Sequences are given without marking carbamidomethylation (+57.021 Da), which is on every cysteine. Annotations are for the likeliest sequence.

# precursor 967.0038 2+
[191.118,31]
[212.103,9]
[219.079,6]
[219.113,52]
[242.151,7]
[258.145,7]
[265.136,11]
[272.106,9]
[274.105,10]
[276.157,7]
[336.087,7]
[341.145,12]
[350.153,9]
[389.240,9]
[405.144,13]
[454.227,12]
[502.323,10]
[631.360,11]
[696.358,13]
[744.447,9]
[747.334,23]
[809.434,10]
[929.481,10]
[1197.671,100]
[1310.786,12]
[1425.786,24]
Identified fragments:
ion	m/z
y(2)	276.16
y(3)	389.24
y(4)	502.32
y(5)	631.36
y(6)	744.45
y(10)	1197.67
y(12)	1425.79
b(2)	219.11
b(3)	350.15
y(2)-H2O	258.15
a(2)	191.12
int PN	212.10
int MS	219.08
int SAD	274.11
int PNE	341.15
int MSAD	405.14
int LPNE	454.23
int PNELIE	696.36
ID: AFMSADLPNELIELLEK (confidence 80%); AFM[Oxidation]AADLPNELIELLEK (confidence 15%)
Precursor neutral mass: 1931.993 Da

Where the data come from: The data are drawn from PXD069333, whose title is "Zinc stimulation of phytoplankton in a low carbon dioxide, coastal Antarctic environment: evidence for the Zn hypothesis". Shipboard incubation experiments with natural coastal Antarctic phytoplankton communities tested whether zinc, iron and vitamin B12 limit growth. Seawater was amended with iron, zinc, B12, combinations, or the iron chelator desferrioxamine B, and the biomass was analysed by metaproteomics to detect zinc and iron stress proteins. The enzyme used for digestion was trypsin. For these measurements the instrument was Orbitrap Fusion.